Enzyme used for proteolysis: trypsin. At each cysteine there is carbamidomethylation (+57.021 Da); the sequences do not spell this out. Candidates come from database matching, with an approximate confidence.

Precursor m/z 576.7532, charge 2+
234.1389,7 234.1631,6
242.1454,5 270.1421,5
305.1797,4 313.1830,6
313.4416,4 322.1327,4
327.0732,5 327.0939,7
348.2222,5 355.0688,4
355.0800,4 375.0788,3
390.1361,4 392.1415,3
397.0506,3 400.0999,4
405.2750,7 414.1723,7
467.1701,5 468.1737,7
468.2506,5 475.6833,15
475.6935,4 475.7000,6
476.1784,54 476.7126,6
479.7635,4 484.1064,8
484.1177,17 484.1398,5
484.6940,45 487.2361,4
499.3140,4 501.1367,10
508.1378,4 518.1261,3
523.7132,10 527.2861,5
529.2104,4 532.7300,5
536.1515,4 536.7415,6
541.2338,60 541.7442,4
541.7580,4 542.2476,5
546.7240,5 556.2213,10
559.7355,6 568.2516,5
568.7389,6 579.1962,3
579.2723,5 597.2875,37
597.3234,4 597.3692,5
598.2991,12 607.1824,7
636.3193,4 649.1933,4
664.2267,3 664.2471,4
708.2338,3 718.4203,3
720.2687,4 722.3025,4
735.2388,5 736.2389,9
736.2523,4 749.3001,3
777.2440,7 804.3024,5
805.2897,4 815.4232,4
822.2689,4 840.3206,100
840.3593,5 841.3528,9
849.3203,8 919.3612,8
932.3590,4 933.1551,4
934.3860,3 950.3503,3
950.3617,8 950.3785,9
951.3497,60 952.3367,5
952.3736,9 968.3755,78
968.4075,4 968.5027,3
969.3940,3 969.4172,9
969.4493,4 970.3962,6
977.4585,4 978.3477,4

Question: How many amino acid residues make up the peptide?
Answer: 9 residues long.

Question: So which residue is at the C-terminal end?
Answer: Lysine [K].

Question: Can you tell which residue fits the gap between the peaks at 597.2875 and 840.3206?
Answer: The two peaks differ by 243.0331; this matches tyrosine (Y) with phosphorylation, residue mass 243.0297.

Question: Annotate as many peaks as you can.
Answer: y3 305.18 | y4 468.25 | y5 597.29 | y6 840.32 | y7 968.38 | y7²⁺ 484.69 | y8²⁺ 541.23 | b3 313.18 | b4 556.22 | b7 919.36 | y5-H2O 579.27 | y7-H2O 950.36 | y7-NH3 951.35 | y7-H2O²⁺ 475.68 | y7-NH3²⁺ 476.18 | y8-NH3²⁺ 532.73 | internal QY[Phospho]E 501.14 | internal Y[Phospho]EYA 607.18

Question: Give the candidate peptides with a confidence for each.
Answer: ALQY[Phospho]EYASK
Est. probability: 99%
Other candidates: n/a